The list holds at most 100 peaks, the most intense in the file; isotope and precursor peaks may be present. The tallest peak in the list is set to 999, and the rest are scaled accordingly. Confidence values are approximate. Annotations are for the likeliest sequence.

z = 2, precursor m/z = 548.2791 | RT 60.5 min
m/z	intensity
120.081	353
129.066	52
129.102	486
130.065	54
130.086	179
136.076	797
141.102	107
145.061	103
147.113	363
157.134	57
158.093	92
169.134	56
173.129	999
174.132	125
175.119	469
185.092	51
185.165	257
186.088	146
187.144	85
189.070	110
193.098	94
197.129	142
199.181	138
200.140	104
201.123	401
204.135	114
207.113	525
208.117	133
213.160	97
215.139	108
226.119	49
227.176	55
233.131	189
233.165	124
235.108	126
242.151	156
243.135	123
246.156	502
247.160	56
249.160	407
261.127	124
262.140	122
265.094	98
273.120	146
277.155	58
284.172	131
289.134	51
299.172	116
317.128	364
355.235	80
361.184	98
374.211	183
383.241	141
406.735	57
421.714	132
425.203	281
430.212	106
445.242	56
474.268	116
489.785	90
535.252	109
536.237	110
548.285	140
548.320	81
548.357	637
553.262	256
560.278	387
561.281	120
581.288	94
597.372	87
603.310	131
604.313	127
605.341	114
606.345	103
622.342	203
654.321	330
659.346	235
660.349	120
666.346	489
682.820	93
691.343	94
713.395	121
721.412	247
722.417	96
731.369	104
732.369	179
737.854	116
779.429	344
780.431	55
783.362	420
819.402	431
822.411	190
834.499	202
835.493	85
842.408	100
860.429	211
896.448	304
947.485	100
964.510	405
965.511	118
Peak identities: y1 +K (147.113), y2 +D (262.140), y3 +Y (425.203), y4 +Q (553.262), y5 +I (666.346), y6 +I (779.429), y8 +GQ (964.510), b2 +MG (189.070), b3 +Q (317.128), b4 +I (430.212), y1-18 (129.102), y1-17 (130.086), y4-18 (535.252), y4-17 (536.237), y7-18^2 (445.242), y8-17 (947.485), a3 (289.134), GQI internal (299.172), QII internal (355.235), immonium Y (136.076), y6+i (780.431), y8+i (965.511)
Possible peptides:
  MGQIIQYDK (prob. 0.99)
Molecular formula: C48H78N12O15S
Error: +0.6 ppm
Matched intensity: 27%
Cleavages seen: 8 of 8
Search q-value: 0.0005
From protein: Probable E3 ubiquitin-protein ligase HERC4 (HERC4, Q5GLZ8)
Organism: Homo sapiens
Residues whose order the peaks leave open: none

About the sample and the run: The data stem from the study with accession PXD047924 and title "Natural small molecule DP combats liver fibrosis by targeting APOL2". Sample source (organism): Homo sapiens. Recorded for this sample: strain: LX-2; material: hepatic stellate cell lysate (in vitro labeling); comparison: 10 µM DP-PT probe versus no-probe control. The proteins had been digested by trypsin. Mass spectrometer Q Exactive, fragmentation HCD.